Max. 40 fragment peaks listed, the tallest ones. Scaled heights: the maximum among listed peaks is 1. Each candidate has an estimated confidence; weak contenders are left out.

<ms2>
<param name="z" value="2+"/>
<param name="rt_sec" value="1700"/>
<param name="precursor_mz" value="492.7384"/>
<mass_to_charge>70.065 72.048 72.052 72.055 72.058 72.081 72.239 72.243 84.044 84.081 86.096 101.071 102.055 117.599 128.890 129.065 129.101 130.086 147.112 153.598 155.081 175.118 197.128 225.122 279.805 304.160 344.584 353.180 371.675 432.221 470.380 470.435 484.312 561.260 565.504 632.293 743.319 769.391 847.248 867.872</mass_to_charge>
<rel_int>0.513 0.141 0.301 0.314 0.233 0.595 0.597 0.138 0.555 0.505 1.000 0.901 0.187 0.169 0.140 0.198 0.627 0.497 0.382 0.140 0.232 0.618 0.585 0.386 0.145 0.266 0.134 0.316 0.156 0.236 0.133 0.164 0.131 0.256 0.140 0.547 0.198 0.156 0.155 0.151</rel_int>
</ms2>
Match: [-17.0265]-QLQAEQER
Confidence in the match: 99%
PTMs: cyclisation to pyroglutamate on the N-terminus
Theoretical neutral mass: 983.4672 Da
Share of listed intensity explained: 45%
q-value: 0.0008
Protein: Putative Outer membrane efflux protein (NITMOv2_3577, A0A0K2GGL0)
Location: 458-465
Protein's organism: Nitrospira moscoviensis
Observed mass: 983.462 Da
Order not shown by the fragments: Q1-L2
Annotation: 84.04: a(1); 86.10: immonium L/I; 101.07: immonium Q; 102.06: immonium E; 175.12: y(1); 197.13: a(2); 225.12: b(2); 304.16: y(2); 353.18: b(3); 371.68: y(6)-H2O^2+; 432.22: y(3); 561.26: y(4); 632.29: y(5)

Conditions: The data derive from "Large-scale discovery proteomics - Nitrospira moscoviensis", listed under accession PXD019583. The origin of the sample is Nitrospira moscoviensis. Conditions of this sample: run type: fraction series; strain: M-1; genome: NZ_CP011801.1; material: cells; medium: NOB mineral salts medium with nitrite; setting: membrane bioreactor, steady state; extract: soluble protein fraction, high pH reversed-phase fractionated; fraction: high pH fraction 1. Cleaved with trypsin. Acquired on Q Exactive.